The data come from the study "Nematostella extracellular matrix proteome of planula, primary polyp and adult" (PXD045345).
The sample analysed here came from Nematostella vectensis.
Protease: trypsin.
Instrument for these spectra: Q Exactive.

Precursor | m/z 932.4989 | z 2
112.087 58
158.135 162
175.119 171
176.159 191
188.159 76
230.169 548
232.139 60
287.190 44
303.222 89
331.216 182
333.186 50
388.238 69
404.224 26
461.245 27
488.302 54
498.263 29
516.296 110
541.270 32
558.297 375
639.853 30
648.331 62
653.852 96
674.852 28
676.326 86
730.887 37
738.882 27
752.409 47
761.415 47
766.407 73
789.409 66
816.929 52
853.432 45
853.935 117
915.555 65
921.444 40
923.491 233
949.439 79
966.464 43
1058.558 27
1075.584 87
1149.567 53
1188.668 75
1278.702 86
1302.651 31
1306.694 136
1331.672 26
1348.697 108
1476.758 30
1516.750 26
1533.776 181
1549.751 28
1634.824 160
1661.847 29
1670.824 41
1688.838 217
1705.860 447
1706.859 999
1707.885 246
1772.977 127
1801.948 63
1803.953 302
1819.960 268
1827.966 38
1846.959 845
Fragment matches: [(175.12, "y1+ +R"), (232.14, "y2+ +G"), (333.19, "y3+ +T"), (404.22, "y4+ +A"), (461.25, "y5+ +G"), (558.30, "y6+ +P"), (915.56, "y7+ +K[+229.1629]"), (1075.58, "y8+ +C[+57.0215]"), (1188.67, "y9+ +L"), (1348.70, "y10+ +C[+57.0215]"), (674.85, "y10++"), (1476.76, "y11+ +Q"), (738.88, "y11++"), (1533.78, "y12+ +G"), (331.22, "b1+ +[+229.1629]-T"), (388.24, "b2+ +G"), (516.30, "b3+ +Q"), (676.33, "b4+ +C[+57.0215]"), (789.41, "b5+ +L"), (949.44, "b6+ +C[+57.0215]"), (1306.69, "b7+ +K[+229.1629]"), (653.85, "b7++"), (730.89, "b9++ +PG"), (766.41, "b10++ +A"), (816.93, "b11++ +T"), (541.27, "y6-NH3+"), (1058.56, "y8-NH3+"), (1331.67, "y10-NH3+"), (1516.75, "y12-NH3+"), (303.22, "a1+"), (488.30, "a3+"), (648.33, "a4+"), (761.42, "a5+"), (921.44, "a6+"), (1278.70, "a7+"), (923.49, "parent-H2O++"), (112.09, "Imm-R-NH3"), (230.17, "intact tag")]
Possible sequences:
#1 [+229.1629]-TGQC[+57.0215]LC[+57.0215]K[+229.1629]PGATGR	very strong, 99%
Mods: a TMT 6/10/11-plex tag on the N-terminus, carbamidomethylation on C4, carbamidomethylation on C6 and a TMT 6/10/11-plex tag on K7; Source protein: Laminin EGF-like domain-containing protein (NEMVEDRAFT_v1g110987, A7SAG8); Position in protein: 31-43